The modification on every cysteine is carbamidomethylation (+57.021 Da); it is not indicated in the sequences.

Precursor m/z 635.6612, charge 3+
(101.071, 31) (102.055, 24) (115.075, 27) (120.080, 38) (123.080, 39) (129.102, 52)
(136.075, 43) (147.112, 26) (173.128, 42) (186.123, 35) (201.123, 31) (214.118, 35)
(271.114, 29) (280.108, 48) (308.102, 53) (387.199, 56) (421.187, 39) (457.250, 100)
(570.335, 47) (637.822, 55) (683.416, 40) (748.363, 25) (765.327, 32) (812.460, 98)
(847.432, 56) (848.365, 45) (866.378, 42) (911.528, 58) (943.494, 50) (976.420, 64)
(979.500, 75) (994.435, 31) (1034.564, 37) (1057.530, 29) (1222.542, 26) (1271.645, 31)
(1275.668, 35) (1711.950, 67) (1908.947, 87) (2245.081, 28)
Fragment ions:
m/z 457.25: y4
m/z 570.34: y5
m/z 683.42: y6
m/z 812.46: y7
m/z 911.53: y8
m/z 765.33: b6
m/z 866.38: b7
m/z 994.44: b8
m/z 1222.54: b10
m/z 848.37: b7-H2O
m/z 976.42: b8-H2O
m/z 101.07: Q immonium
m/z 102.06: E immonium
m/z 136.08: Y immonium
Match: M[Oxidation]RYSPNTQVEILPQGR - 0.90
Mods: oxidation on M1 | Calculated monoisotopic mass: 1903.9574 Da | Precursor mass error: +2.3 ppm | Share of listed intensity explained: 38% | Protein's organism: Mus musculus | Neutral mass: 1903.962 Da | Order not fixed by the main ion series: M1-N6, P13-R16

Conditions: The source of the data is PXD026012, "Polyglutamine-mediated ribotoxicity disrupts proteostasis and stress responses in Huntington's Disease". Species in the dataset: Homo sapiens and Mus musculus. The study asks how polyglutamine-expanded huntingtin disrupts translation, leading to ribosome pausing, collisions and eIF5A depletion in Huntington's disease models. Proteomics was done on isolated polysomes, including RNase-digested polysomes, and on detergent-resistant aggregate fractions from HD mouse brain and cultured cells. Sample details: method: HCD, Orbitrap MS/MS peak list (MaxQuant). Proteolysis: trypsin. The software merged each recognised isotope cluster into one peak at charge 1.